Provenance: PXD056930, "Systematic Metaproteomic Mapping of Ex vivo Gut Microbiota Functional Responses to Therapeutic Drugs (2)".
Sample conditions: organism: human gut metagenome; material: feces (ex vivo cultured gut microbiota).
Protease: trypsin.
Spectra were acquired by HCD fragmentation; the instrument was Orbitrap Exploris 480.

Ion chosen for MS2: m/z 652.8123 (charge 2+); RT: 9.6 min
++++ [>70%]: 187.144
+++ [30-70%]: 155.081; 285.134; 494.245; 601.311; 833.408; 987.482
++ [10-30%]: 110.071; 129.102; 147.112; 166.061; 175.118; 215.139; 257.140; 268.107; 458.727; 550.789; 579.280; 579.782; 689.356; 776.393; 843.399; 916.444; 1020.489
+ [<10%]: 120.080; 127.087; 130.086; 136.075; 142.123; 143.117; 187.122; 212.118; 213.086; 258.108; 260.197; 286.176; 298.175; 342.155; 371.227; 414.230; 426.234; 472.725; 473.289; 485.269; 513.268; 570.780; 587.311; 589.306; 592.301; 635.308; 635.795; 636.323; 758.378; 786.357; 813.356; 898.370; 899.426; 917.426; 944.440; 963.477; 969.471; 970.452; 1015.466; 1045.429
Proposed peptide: FHGGSGSSAQEIK
Posterior probability: 80%
Measured neutral mass: 1303.610 Da
Identified fragments: 147.11 is y(1); 260.20 is y(2); 963.48 is y(10); 1020.49 is y(11); 579.28 is y(12)++; 285.13 is b(2); 342.16 is b(3); 1045.43 is b(11); 129.10 is y(1)-H2O; 130.09 is y(1)-NH3; 371.23 is y(3)-H2O; 898.37 is b(10)-H2O; 257.14 is a(2); 110.07 is imm(H); 120.08 is imm(F); 579.78 is y(12)++ iso1